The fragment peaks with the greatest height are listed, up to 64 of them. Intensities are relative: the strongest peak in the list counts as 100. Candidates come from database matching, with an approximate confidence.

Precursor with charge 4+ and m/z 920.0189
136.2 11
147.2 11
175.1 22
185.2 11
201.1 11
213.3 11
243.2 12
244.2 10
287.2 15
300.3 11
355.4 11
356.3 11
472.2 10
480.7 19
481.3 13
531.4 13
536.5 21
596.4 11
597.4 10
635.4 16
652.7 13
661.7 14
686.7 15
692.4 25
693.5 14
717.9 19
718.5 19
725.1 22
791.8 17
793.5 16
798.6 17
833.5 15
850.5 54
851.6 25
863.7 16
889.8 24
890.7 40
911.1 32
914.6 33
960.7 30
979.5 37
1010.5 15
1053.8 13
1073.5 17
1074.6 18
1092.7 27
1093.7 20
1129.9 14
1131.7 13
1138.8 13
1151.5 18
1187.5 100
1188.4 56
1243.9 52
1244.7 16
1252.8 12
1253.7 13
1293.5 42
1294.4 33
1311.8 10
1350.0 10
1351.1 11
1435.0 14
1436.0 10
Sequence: IIQVVSNRNPSLLPWKELGIDIVIEGTGVFVDR (secure, 99%)
Molecular formula: C168H274N44O48
Mass error: +3.1 ppm
Backbone bonds with an ion: 13 of 32
Order not fixed by the main ion series: I1-Q3, V4-L12, P14-I20, V29-D32
Annotation:
136.2 11 ?
147.2 11 ?
175.1 22 y1
185.2 11 ?
201.1 11 ?
213.3 11 ?
243.2 12 ?
244.2 10 ?
287.2 15 ?
300.3 11 ?
355.4 11 b3
356.3 11 ?
472.2 10 ?
480.7 19 ?
481.3 13 ?
531.4 13 ?
536.5 21 y4 or b5-17
596.4 11 ?
597.4 10 ?
635.4 16 y5
652.7 13 ?
661.7 14 b12(2+)
686.7 15 ?
692.4 25 y6
693.5 14 y6 M+1
717.9 19 b13(2+)
718.5 19 ?
725.1 22 ?
791.8 17 ?
793.5 16 y7
798.6 17 ?
833.5 15 ?
850.5 54 y8
851.6 25 y8 M+1
863.7 16 ?
889.8 24 ?
890.7 40 ?
911.1 32 ?
914.6 33 b16-18(2+)
960.7 30 ?
979.5 37 y9
1010.5 15 ?
1053.8 13 ?
1073.5 17 y19(2+) or b19(2+)
1074.6 18 ?
1092.7 27 y10
1093.7 20 ?
1129.9 14 b20(2+)
1131.7 13 ?
1138.8 13 ?
1151.5 18 ?
1187.5 100 b21(2+)
1188.4 56 ?
1243.9 52 b22(2+)
1244.7 16 ?
1252.8 12 ?
1253.7 13 ?
1293.5 42 b23(2+)
1294.4 33 ?
1311.8 10 ?
1350.0 10 b24(2+)
1351.1 11 ?
1435.0 14 b13
1436.0 10 b13 M+1

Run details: The specimen is from Arabidopsis thaliana. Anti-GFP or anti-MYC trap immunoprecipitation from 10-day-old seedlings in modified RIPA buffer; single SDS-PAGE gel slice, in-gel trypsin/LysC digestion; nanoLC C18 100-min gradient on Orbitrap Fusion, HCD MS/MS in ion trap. Sample conditions: material: seedlings; time: 10 days old. Digestion protease: trypsin. Spectrometer: Orbitrap Fusion. Fragment m/z values are accurate only to about 0.5.